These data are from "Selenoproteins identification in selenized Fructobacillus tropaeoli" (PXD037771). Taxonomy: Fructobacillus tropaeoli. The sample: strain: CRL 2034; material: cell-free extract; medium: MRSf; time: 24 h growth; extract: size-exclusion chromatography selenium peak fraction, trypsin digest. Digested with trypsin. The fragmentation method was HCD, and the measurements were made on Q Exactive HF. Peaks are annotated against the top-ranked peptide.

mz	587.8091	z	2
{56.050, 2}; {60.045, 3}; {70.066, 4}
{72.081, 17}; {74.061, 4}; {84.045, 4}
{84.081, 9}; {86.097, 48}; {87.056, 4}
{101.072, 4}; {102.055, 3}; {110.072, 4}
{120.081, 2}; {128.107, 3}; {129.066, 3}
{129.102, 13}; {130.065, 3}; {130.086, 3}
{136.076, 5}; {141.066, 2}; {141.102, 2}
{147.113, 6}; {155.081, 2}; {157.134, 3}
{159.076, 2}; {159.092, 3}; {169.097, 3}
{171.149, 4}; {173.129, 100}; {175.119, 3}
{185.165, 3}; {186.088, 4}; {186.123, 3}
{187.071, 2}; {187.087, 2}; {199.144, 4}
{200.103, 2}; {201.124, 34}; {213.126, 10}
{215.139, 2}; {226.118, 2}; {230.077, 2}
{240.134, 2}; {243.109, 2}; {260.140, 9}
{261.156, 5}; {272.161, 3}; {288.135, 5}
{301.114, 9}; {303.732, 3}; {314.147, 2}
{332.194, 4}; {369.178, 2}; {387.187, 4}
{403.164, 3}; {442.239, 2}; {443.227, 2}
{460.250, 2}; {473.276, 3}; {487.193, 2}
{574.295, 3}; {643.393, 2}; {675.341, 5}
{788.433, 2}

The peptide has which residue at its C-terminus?
Lysine, K.

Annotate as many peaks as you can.
| m/z | ion |
|---|---|
| 147.113 | y1 |
| 261.156 | y2 |
| 332.194 | y3 |
| 460.250 | y4 |
| 574.295 | y5 |
| 675.341 | y6 |
| 788.433 | y7 |
| 201.124 | b2 |
| 272.161 | b3 |
| 387.187 | b4 |
| 129.102 | y1-H2O |
| 130.086 | y1-NH3 |
| 442.239 | y4-H2O |
| 443.227 | y4-NH3 |
| 369.178 | b4-H2O |
| 60.045 | a1 |
| 173.129 | a2 |
| 159.076 | internal-AD-CO |
| 186.088 | internal-AN |
| 187.071 | internal-AD |
| 200.103 | internal-QA |
| 215.139 | internal-LT |
| 243.109 | internal-NQ |
| 314.147 | internal-NQA |
| 74.061 | imm T |
| 84.045 | imm Q-NH3 |
| 84.081 | imm K-NH3 |
| 86.097 | imm L/I |
| 87.056 | imm N |
| 101.072 | imm Q |

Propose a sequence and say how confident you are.
SIADLTNQANK (99%)

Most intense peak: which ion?
The identity of the m/z 173.129 peak is a2: the first 2 residues (SI), charge 1+, minus CO.